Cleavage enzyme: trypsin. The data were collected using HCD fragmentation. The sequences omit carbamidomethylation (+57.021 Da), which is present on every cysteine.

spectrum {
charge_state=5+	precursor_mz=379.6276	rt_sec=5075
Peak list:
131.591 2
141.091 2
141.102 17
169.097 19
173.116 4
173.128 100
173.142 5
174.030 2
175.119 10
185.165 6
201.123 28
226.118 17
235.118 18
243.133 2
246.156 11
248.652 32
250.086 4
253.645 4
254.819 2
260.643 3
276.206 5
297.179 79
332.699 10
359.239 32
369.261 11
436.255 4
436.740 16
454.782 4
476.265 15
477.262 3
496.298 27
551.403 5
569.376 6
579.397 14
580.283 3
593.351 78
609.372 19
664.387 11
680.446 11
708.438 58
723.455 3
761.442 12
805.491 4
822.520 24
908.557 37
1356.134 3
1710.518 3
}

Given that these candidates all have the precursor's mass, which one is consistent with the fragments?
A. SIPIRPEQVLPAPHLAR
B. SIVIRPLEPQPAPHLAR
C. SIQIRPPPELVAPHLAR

Which one? B, SIVIRPLEPQPAPHLAR. Matched b and y ions per candidate: 11 for A, 14 for B and 10 for C.

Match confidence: 99%
Ion assignments: y1 at 175.119; y2 at 246.156; y3 at 359.239; y4 at 496.298; y4²⁺ at 248.652; y5 at 593.351; y5²⁺ at 297.179; y6 at 664.387; y6²⁺ at 332.699; y7 at 761.442; b2 at 201.123; b5 at 569.376; b8 at 908.557; b8²⁺ at 454.782; y8-NH3²⁺ at 436.740; a2 at 173.128; internal PA-CO at 141.102; internal PA at 169.097; internal PQ at 226.118; internal PH at 235.118; internal LE at 243.133; internal VIR at 369.261